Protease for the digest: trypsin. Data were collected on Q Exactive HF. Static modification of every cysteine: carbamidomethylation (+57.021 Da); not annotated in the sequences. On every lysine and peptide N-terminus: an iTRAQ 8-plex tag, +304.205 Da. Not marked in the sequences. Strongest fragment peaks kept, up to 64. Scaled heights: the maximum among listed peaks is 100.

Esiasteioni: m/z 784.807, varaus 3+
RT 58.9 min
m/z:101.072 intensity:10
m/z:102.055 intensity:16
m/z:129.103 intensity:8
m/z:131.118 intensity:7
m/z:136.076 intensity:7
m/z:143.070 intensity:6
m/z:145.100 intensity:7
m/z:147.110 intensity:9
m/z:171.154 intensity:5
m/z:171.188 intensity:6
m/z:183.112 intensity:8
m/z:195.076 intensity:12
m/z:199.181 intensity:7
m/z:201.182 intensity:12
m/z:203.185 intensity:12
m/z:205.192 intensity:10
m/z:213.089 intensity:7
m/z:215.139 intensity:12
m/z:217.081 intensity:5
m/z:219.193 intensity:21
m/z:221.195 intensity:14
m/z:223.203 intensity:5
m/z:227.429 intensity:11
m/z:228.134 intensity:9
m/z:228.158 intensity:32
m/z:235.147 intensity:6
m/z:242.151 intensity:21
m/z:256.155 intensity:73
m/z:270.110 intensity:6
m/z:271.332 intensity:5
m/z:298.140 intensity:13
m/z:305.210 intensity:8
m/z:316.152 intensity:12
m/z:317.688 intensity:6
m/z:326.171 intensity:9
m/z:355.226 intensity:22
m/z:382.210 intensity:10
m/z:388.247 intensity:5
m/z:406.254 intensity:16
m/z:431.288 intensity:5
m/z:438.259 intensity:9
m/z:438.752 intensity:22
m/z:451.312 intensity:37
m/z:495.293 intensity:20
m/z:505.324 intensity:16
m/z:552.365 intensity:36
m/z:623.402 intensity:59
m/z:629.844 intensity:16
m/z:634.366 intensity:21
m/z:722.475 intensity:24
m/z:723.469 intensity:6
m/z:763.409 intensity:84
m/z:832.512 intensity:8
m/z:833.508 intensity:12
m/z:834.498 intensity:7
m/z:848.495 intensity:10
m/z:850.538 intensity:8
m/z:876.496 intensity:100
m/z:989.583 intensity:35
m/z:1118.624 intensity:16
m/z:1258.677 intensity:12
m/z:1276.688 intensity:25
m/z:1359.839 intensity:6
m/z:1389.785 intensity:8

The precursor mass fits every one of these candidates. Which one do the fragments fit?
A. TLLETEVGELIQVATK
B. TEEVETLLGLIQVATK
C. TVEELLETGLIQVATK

TVEELLETGLIQVATK, option C. Ion matches (b and y): 8 for A, 9 for B and 14 for C.

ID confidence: good
Matched peaks: y1+ +K 451.312 | y2+ +T 552.365 | y3+ +A 623.402 | y4+ +V 722.475 | y5+ +Q 850.538 | b1+ +T 406.254 | b2+ +V 505.324 | b3+ +E 634.366 | b4+ +E 763.409 | b5+ +L 876.496 | b6+ +L 989.583 | b7+ +E 1118.624 | b9+ +TG 1276.688 | b10+ +L 1389.785 | y5-H2O+ 832.512 | y5-NH3+ 833.508 | b9-H2O+ 1258.677 | a5+ 848.495 | internal QV 228.134 | internal IQ 242.151 | imm. Q 101.072 | imm. E 102.055 | whole tag 305.210